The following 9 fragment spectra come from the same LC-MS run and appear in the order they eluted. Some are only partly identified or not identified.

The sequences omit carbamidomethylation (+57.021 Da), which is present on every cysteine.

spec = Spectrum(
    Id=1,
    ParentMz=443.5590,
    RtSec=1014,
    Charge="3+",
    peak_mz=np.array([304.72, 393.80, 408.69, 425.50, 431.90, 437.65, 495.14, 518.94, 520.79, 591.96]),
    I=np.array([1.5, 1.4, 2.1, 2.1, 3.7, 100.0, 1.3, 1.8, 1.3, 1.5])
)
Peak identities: 408.69 b6-H2O^2
Leading candidate: EYYKHLYANK
ID confidence: almost certain, 99%
Calculated monoisotopic mass: 1327.6561 Da
Share of listed intensity explained: 2%

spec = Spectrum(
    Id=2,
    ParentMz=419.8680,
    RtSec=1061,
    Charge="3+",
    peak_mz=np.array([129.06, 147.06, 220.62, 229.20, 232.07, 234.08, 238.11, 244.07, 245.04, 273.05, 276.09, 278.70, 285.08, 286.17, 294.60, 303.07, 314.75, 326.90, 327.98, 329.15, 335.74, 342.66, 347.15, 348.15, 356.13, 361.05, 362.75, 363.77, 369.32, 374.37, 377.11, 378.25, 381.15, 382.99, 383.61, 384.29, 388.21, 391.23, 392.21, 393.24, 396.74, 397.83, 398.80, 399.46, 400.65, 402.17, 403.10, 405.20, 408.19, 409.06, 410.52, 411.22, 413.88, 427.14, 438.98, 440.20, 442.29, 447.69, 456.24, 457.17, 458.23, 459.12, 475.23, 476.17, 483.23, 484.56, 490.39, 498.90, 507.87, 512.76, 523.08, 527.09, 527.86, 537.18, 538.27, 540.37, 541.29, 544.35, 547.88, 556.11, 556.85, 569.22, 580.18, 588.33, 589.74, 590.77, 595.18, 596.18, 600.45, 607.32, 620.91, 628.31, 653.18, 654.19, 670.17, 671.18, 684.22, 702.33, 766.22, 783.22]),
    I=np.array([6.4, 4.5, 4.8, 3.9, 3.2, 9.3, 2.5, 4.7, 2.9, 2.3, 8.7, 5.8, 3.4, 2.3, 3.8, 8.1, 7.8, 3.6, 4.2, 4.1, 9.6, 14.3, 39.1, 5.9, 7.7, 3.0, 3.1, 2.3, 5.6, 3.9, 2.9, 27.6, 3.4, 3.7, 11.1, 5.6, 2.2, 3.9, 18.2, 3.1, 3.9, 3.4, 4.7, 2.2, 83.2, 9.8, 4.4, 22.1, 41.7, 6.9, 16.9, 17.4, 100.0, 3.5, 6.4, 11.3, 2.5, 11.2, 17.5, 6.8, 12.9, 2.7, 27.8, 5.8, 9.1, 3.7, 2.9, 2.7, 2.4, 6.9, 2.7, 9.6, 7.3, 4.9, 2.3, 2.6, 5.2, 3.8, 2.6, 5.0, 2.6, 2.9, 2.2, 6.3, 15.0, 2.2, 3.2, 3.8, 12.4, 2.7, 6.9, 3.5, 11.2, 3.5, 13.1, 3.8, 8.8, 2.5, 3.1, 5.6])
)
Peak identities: 147.06 y1 +K, 234.08 y2 +S, 347.15 y3 +L, 475.23 y4 +Q, 588.33 y5 +L, 702.33 y6 +N, 427.14 b3 +CEH, 670.17 b5 +EN, 335.74 b5^2, 783.22 b6 +L, 392.21 b6^2, 456.24 b7^2 +Q, 458.23 y4-NH3, 342.66 y6-H2O^2, 413.88 precursor-H2O^3, 459.12 y4-NH3 isotope, 476.17 y4 isotope, 671.18 b5 isotope
Leading candidate: CEHENLQLSK
ID confidence: almost certain, 99%
Calculated monoisotopic mass: 1256.5819 Da
Share of listed intensity explained: 33%

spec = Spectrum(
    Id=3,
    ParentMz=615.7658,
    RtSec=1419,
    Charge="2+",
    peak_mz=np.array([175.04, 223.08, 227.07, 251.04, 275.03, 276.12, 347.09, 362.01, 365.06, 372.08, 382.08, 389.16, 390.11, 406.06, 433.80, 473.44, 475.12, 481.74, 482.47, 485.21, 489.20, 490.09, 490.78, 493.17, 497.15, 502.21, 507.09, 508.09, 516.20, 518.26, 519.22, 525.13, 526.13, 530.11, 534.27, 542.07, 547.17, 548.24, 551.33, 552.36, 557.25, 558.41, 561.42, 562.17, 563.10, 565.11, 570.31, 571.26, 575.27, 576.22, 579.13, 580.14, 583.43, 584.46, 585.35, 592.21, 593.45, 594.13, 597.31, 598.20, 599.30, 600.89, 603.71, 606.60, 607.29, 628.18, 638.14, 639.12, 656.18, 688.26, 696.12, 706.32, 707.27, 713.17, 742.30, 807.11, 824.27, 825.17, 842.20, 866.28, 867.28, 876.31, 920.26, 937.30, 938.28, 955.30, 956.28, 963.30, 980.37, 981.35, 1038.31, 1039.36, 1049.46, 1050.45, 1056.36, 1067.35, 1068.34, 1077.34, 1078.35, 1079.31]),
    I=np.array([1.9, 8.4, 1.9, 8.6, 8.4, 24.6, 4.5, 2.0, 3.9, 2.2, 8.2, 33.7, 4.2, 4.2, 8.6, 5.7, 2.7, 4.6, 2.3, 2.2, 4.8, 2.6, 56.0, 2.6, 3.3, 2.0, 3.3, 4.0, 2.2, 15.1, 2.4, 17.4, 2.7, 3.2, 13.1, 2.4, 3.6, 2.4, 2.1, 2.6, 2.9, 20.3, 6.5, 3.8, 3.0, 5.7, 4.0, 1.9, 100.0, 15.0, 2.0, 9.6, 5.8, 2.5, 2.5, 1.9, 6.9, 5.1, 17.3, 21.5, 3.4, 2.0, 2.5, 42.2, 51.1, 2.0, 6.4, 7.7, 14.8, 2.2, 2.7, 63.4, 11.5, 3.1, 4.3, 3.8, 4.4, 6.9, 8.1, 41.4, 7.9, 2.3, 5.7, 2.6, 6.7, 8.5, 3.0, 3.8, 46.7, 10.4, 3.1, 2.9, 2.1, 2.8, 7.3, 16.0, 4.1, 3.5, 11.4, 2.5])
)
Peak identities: 175.04 y1 +R, 276.12 y2 +T, 389.16 y3 +I, 518.26 y4 +E, 575.27 y5 +G, 706.32 y6 +M, 866.28 y7 +C, 433.80 y7^2, 980.37 y8 +N, 490.78 y8^2, 1067.35 y9 +S, 534.27 y9^2, 251.04 b2 +YS, 365.06 b3 +N, 525.13 b4 +C, 656.18 b5 +M, 713.17 b6 +G, 842.20 b7 +E, 955.30 b8 +I, 1056.36 b9 +T, 557.25 y5-H2O, 688.26 y6-H2O, 963.30 y8-NH3, 1049.46 y9-H2O, 347.09 b3-H2O, 507.09 b4-H2O, 508.09 b4-NH3, 638.14 b5-H2O, 639.12 b5-NH3, 696.12 b6-NH3, 824.27 b7-H2O, 825.17 b7-NH3, 937.30 b8-H2O, 938.28 b8-NH3, 1038.31 b9-H2O, 223.08 a2, 497.15 a4, 606.60 precursor-H2O^2, 390.11 y3 isotope, 519.22 y4 isotope, 526.13 b4 isotope, 576.22 y5 isotope, 707.27 y6 isotope, 867.28 y7 isotope, 956.28 b8 isotope, 981.35 y8 isotope, 1068.34 y9 isotope
Leading candidate: YSNCMGEITR
ID confidence: almost certain, 99%
Calculated monoisotopic mass: 1229.5169 Da
Share of listed intensity explained: 69%

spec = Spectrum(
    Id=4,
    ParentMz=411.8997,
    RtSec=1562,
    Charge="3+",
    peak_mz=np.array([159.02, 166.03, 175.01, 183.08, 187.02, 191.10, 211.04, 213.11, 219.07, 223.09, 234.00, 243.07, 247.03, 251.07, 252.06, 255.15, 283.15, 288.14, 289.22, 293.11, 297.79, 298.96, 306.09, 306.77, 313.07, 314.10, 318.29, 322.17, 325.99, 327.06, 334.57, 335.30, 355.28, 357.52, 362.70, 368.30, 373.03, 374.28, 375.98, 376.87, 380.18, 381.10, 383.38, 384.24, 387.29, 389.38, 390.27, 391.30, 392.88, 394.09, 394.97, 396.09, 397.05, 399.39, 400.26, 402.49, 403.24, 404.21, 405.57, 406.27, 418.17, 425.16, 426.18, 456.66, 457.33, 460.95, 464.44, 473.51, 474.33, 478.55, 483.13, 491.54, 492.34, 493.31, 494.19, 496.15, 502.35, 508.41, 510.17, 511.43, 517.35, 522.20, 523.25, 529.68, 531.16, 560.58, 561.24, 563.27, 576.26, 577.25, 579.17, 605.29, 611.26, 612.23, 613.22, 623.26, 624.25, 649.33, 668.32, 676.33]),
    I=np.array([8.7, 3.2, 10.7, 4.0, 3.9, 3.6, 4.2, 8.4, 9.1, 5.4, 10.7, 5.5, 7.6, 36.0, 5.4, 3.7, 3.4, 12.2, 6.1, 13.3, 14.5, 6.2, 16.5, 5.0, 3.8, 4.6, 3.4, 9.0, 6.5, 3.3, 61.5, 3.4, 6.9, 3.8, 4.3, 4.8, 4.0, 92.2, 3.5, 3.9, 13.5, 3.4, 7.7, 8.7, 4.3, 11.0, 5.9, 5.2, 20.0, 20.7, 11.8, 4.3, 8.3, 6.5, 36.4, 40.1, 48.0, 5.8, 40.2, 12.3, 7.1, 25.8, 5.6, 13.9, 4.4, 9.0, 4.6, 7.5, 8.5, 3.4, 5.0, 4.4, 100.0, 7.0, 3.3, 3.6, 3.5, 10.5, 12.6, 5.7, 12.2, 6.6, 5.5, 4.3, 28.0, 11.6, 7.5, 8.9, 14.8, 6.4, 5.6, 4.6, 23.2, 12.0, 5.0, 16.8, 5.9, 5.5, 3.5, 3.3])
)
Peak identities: 175.01 y1 +R, 288.14 y2 +L, 425.16 y3 +H, 213.11 y3^2, 611.26 y4 +W, 306.09 y4^2, 456.66 y7^2 +STI, 492.34 y8^2 +A, 374.28 y9^3 +H, 251.07 b2 +LH, 322.17 b3 +A, 510.17 b5 +ST, 623.26 b6 +I, 405.57 b7^2 +W, 223.09 a2, 159.02 imm W, 426.18 y3 isotope, 612.23 y4 isotope, 624.25 b6 isotope
Leading candidate: LHASTIWHLR
ID confidence: almost certain, 99%
Calculated monoisotopic mass: 1232.6778 Da
Share of listed intensity explained: 39%

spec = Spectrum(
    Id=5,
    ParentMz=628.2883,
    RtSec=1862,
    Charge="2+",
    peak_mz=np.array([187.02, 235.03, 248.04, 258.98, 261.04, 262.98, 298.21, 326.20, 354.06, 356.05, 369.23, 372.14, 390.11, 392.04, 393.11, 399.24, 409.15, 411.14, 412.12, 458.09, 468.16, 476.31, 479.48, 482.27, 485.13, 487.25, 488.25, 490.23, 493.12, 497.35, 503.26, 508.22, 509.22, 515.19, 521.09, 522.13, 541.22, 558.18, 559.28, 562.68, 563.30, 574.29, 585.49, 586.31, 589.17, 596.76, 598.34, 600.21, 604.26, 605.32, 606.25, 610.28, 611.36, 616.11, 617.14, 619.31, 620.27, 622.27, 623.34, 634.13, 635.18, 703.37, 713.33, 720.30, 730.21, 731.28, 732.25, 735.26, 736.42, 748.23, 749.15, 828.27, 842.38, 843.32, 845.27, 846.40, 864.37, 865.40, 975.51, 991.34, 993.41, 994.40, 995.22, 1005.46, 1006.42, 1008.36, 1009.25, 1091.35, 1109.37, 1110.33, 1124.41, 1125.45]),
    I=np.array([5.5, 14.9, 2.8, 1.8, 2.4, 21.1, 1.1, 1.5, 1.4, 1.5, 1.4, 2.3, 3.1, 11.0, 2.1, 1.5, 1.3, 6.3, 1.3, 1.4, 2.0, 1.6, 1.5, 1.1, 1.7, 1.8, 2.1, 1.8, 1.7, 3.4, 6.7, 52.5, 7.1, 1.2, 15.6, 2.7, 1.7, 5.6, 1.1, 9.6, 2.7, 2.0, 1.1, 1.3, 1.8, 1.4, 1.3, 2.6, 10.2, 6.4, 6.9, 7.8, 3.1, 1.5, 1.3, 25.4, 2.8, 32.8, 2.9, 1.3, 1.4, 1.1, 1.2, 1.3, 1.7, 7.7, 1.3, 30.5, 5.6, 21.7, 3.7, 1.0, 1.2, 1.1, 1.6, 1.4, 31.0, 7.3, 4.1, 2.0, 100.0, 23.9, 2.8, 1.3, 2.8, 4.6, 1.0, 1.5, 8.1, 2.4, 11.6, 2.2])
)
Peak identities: 248.04 y2 +TK, 411.14 y3 +Y, 508.22 y4 +P, 622.27 y5 +N, 735.26 y6 +L, 864.37 y7 +E, 993.41 y8 +E, 497.35 y8^2, 1124.41 y9 +M, 562.68 y9^2, 262.98 b2 +MM, 392.04 b3 +E, 521.09 b4 +E, 748.23 b6 +LN, 1008.36 b8 +PY, 1109.37 b9 +T, 604.26 y5-H2O, 975.51 y8-H2O, 731.28 b6-NH3, 991.34 b8-NH3, 235.03 a2, 606.25 a5, 619.31 precursor-H2O^2, 412.12 y3 isotope, 509.22 y4 isotope, 522.13 b4 isotope, 623.34 y5 isotope, 732.25 b6-NH3 isotope, 736.42 y6 isotope, 749.15 b6 isotope, 865.40 y7 isotope, 994.40 y8 isotope, 1009.25 b8 isotope, 1110.33 b9 isotope, 1125.45 y9 isotope
Leading candidate: MMEELNPYTK
ID confidence: almost certain, 99%
Calculated monoisotopic mass: 1254.5624 Da
Share of listed intensity explained: 81%

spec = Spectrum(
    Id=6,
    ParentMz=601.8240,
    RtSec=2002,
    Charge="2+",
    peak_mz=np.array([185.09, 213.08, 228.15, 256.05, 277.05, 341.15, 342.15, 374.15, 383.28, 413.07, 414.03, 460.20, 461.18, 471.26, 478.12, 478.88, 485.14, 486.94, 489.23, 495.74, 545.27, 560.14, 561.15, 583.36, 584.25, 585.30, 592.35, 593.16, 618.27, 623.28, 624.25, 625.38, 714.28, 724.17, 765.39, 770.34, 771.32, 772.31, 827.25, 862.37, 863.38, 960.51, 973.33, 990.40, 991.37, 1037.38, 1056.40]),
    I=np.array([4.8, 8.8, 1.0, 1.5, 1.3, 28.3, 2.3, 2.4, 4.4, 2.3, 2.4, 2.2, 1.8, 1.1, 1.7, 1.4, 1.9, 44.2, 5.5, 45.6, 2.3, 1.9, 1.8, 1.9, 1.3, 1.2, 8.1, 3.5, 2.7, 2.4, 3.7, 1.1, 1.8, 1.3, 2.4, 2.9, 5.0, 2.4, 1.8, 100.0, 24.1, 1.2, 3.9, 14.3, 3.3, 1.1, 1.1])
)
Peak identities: 374.15 y3 +NIK, 489.23 y4 +D, 618.27 y5 +E, 765.39 y6 +F, 383.28 y6^2, 862.37 y7 +P, 990.40 y8 +Q, 495.74 y8^2, 545.27 y9^2 +V, 213.08 b2 +LV, 341.15 b3 +Q, 714.28 b6 +PFE, 973.33 y8-NH3, 486.94 y8-H2O^2, 185.09 a2, 863.38 y7 isotope, 991.37 y8 isotope
Leading candidate: LVQPFEDNIK
ID confidence: almost certain, 99%
Calculated monoisotopic mass: 1201.6343 Da
Share of listed intensity explained: 82%

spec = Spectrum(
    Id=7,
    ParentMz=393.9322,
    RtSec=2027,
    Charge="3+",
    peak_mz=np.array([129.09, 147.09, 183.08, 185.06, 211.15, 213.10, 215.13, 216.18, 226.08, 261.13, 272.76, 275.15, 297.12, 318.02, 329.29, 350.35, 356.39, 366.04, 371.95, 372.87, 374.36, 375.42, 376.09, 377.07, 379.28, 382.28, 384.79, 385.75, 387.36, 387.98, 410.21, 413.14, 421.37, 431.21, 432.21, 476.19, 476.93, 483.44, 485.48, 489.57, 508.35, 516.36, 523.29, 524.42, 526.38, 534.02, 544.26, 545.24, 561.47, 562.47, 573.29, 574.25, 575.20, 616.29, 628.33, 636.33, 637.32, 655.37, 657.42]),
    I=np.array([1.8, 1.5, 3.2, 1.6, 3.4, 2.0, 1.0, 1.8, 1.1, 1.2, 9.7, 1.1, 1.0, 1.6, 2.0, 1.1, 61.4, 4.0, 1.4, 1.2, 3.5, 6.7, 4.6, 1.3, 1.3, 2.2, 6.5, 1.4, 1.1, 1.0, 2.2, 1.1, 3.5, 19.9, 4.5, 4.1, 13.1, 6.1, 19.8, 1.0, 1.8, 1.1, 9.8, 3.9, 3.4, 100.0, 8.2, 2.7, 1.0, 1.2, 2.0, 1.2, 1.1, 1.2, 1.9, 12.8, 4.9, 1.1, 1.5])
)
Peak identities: 374.36 y3 +VKK, 431.21 y4 +G, 544.26 y5 +I, 272.76 y5^2, 421.37 y8^2 +ALI, 485.48 y9^2 +Q, 534.02 y10^2 +P, 356.39 y10^3, 211.15 b2 +LP, 410.21 b4 +QA, 523.29 b5 +L, 636.33 b6 +I, 375.42 b7^2 +I, 476.93 y9-NH3^2, 183.08 a2, 432.21 y4 isotope, 524.42 b5 isotope, 545.24 y5 isotope, 637.32 b6 isotope
Leading candidate: LPQALIIGVKK
ID confidence: about even, 50%
Lower-ranked matches: LPQAIIIGVKK (about even, 50%)
Leucine and isoleucine cannot be told apart here.

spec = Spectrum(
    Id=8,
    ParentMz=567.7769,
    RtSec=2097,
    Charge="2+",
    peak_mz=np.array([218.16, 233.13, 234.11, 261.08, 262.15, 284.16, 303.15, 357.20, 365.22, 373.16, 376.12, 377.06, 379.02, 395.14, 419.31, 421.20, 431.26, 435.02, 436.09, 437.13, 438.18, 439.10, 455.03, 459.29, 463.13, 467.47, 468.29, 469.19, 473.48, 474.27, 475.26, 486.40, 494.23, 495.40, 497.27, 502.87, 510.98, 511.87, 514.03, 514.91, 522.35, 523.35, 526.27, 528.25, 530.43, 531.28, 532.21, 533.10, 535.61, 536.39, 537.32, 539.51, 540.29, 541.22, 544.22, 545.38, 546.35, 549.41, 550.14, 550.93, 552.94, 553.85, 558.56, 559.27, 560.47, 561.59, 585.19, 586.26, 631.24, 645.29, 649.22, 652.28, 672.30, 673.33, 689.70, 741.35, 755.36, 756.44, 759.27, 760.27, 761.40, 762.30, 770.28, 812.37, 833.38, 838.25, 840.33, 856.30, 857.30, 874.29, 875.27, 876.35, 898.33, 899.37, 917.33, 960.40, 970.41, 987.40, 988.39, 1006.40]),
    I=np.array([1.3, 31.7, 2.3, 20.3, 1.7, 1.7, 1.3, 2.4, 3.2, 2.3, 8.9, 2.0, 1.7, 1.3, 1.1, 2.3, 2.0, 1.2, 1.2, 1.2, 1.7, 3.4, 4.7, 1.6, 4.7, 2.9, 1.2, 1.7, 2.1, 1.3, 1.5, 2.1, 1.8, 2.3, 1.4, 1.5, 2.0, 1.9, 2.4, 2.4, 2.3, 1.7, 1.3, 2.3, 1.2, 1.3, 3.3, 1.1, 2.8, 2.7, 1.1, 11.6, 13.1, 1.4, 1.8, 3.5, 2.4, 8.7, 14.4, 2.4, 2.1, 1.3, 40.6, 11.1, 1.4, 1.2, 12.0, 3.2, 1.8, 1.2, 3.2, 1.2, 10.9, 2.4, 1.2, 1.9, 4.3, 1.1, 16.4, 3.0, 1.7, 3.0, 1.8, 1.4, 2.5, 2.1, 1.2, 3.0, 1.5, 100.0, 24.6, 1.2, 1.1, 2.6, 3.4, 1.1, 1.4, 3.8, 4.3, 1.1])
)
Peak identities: 365.22 y3 +FAK, 528.25 y4 +Y, 585.19 y5 +G, 672.30 y6 +S, 759.27 y7 +S, 874.29 y8 +D, 987.40 y9 +L, 261.08 b2 +FL, 376.12 b3 +D, 463.13 b4 +S, 550.14 b5 +S, 917.33 b8 +GYF, 988.39 b9 +A, 856.30 y8-H2O, 532.21 b5-H2O, 899.37 b8-H2O, 233.13 a2, 558.56 precursor-H2O^2, 377.06 b3 isotope, 533.10 b5-H2O isotope, 586.26 y5 isotope, 673.33 y6 isotope, 760.27 y7 isotope, 875.27 y8 isotope
Leading candidate: FLDSSGYFAK
ID confidence: almost certain, 99%
Calculated monoisotopic mass: 1133.5393 Da
Share of listed intensity explained: 64%

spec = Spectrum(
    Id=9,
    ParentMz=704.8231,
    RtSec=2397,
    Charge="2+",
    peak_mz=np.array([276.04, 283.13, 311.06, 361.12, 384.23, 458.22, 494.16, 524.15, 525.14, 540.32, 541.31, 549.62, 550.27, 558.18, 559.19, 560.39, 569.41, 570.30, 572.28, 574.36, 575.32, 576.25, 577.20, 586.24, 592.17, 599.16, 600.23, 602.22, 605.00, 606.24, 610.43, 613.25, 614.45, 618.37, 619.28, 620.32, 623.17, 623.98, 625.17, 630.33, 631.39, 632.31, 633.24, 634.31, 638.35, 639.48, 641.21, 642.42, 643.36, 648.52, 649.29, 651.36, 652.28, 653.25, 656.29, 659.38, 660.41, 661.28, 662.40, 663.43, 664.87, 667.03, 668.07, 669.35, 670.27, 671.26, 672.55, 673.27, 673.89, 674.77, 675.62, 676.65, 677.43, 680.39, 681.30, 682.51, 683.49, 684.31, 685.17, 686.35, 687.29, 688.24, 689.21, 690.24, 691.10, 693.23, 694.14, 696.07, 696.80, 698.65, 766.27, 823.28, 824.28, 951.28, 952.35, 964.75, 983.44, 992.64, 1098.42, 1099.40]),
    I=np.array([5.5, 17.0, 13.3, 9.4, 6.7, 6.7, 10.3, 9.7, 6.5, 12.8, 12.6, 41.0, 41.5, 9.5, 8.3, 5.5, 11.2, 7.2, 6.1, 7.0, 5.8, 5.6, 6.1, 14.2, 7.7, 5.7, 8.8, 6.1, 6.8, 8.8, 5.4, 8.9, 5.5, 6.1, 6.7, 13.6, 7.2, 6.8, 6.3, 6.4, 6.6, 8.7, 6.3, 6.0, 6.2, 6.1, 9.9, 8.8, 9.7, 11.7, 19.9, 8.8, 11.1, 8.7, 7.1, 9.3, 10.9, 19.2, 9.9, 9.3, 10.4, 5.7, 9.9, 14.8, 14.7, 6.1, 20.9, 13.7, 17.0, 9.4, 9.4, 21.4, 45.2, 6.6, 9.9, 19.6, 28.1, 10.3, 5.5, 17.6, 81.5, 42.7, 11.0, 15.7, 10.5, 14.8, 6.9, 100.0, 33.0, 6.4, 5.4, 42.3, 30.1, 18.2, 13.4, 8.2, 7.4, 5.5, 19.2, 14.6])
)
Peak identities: 361.12 y2 +WR, 524.15 y3 +Y, 652.28 y4 +Q, 766.27 y5 +N, 823.28 y6 +G, 951.28 y7 +Q, 1098.42 y8 +F, 549.62 y8^2, 311.06 b2 +YF, 458.22 b3 +F, 586.24 b4 +Q, 643.36 b5 +G, 283.13 a2, 558.18 a4, 696.07 precursor-H2O^2, 696.80 precursor-NH3^2, 952.35 y7 isotope, 1099.40 y8 isotope
Leading candidate: YFFQGNQYWR
ID confidence: almost certain, 99%
Calculated monoisotopic mass: 1407.6360 Da
Share of listed intensity explained: 28%

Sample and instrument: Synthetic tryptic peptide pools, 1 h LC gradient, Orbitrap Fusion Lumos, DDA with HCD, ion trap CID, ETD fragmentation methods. Sample conditions: run type: standard; material: synthetic tryptic peptide pool. MS/MS fragmentation: CID. The fragment scans are low resolution (about ±0.5 m/z). Origin: chemical peptide synthesis.